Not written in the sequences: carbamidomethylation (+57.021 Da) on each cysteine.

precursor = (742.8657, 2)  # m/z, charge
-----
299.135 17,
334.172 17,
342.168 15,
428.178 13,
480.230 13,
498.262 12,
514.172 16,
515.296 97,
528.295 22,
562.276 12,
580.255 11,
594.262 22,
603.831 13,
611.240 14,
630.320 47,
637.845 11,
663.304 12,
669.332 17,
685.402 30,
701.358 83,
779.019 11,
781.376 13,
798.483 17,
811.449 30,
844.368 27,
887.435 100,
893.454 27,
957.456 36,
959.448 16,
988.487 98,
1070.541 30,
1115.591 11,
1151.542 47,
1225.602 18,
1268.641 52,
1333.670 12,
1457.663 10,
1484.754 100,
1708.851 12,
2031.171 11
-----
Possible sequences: {"AVYYTWADPVGSR": "99%"}
Calculated monoisotopic mass: 1483.7096 Da; Mass error: +4.9 ppm; Cleavages seen: 6 of 12; Observed mass: 1483.717 Da; Order not fixed by the main ion series: A1-Y3, P9-R13
Identified fragments:
334.172 → b3
428.178 → internal YYT
498.262 → y5-NH3
515.296 → y5
630.320 → y6
701.358 → y7
887.435 → y8
988.487 → y9
1151.542 → y10

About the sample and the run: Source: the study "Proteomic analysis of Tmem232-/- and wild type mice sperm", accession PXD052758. The sample under study is from Mus musculus. Sample conditions: material: sperm from caudal epididymis; time: 8 weeks old; multiplexed genotypes: Tmem232 knockout and wild type. Proteins were proteolysed with trypsin. Note that the instrument was timsTOF Pro. Note that fragments of known charge are reported as if singly charged.